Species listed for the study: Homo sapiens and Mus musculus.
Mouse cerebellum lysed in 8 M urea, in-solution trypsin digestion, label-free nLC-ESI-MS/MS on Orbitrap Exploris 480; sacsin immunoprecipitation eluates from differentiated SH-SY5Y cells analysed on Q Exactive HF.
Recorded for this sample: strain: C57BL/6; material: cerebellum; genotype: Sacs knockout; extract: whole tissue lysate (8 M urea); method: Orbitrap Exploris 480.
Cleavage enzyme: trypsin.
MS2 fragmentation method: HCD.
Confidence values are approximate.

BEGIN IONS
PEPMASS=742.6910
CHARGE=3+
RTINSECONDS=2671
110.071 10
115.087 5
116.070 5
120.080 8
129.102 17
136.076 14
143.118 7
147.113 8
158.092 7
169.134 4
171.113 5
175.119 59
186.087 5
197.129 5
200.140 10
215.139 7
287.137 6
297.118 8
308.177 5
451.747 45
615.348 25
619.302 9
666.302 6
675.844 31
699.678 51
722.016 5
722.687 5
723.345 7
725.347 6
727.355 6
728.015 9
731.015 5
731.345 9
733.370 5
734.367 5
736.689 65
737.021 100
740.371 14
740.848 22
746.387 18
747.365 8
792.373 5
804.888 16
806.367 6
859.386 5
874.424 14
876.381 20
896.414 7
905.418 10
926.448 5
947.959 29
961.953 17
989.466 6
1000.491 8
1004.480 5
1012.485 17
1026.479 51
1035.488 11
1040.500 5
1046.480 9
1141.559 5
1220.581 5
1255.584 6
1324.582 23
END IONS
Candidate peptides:
  EGQFREELGYDRMPTLER	0.99
Theoretical neutral mass: 2225.0535 Da
Error: -1.1 ppm
Explained intensity: 79%
Bonds covered: 12 of 17
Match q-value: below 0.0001
Protein: Membrane protein MLC1 (Mlc1, Q8VHK5)
Protein's organism: Mus musculus
Peak annotations:
ion	m/z
F immonium	120.08
Y immonium	136.08
int LG-CO	143.12
y1-NH3	158.09
int LG	171.11
y1	175.12
int GQ	186.09
int TL-H2O	197.13
int TL	215.14
a3	287.14
b3-H2O	297.12
y5^2+	308.18
y7^2+	451.75
y5	615.35
y10^2+	619.30
y11^2+	675.84
y17^3+	699.68
p-H2O^3+	736.69
p-NH3^3+	737.02
y12^2+	740.37
b12^2+	740.85
y6	746.39
y13^2+	804.89
b13^2+	806.37
y14-NH3^2+	874.42
b7	876.38
b15-H2O^2+	896.41
b15^2+	905.42
y15-NH3^2+	947.96
b16^2+	961.95
b8	989.47
y8-NH3	1000.49
b17^2+	1026.48
y17-NH3^2+	1040.50
b9	1046.48
y10-NH3	1220.58
b11	1324.58